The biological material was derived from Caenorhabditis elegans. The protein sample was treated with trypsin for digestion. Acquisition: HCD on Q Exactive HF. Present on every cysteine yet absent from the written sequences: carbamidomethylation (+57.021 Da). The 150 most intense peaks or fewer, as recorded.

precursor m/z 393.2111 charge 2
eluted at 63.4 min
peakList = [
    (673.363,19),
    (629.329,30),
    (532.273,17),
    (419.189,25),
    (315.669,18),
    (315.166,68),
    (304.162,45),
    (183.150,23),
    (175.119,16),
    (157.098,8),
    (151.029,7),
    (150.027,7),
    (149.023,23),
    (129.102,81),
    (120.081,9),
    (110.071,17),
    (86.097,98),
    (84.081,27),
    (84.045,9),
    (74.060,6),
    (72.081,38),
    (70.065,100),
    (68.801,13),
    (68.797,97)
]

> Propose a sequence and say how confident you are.
  GVPLDER (confidence 0.99)

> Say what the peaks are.
70.065 [imm P] | 72.081 [imm V] | 84.045 [imm E-18] | 86.097 [imm L/I] | 129.102 [a2] | 157.098 [b2] | 175.119 [y1] | 304.162 [y2] | 315.166 [y5^2] | 315.669 [y5^2 M+1] | 419.189 [y3] | 532.273 [y4] | 629.329 [y5]